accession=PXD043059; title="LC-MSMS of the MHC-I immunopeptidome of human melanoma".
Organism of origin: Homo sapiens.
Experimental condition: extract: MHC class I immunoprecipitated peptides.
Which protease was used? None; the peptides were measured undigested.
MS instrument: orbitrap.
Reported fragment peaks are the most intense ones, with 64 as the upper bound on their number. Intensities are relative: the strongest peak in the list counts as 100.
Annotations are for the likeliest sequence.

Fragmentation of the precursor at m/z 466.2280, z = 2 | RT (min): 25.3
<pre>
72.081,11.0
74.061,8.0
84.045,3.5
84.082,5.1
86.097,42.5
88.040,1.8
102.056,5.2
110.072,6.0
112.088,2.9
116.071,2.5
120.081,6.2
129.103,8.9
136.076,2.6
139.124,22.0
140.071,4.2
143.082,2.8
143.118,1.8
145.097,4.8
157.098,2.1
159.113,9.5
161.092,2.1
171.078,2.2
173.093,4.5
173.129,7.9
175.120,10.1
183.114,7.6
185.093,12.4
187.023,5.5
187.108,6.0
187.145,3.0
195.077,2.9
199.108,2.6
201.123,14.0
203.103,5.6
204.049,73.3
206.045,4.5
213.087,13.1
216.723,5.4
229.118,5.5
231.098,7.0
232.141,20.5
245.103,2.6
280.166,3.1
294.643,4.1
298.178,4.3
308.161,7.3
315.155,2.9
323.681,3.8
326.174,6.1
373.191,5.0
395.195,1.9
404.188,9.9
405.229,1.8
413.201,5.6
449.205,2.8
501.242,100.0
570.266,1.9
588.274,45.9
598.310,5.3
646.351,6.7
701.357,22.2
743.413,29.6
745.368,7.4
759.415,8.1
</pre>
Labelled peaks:
ion	m/z
imm. T	74.061
imm. E-H2O	84.045
imm. L/I	86.097
imm. D	88.040
a1	102.056
imm. R-NH3	112.088
int SP-CO	157.098
int IS-CO	173.129
y1	175.120
int IS-H2O	183.114
int SP	185.093
int IS	201.123
a2	203.103
b2-H2O	213.087
b2	231.098
y2	232.141
int ISP-H2O	280.166
y6 2+	294.643
int ISP	298.178
b3-H2O	326.174
y4	404.188
b4-H2O	413.201
y5	501.242
y6-H2O	570.266
y6	588.274
y7	701.357
Match: ETISPGDGR (secure, 99%)
Modifications: none; Calculated mass: 930.4407 Da; Error: +0.8 ppm; Matched intensity: 56%; Bonds covered: 6 of 8; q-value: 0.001; Order taken from the database: E1-T2, G6-D7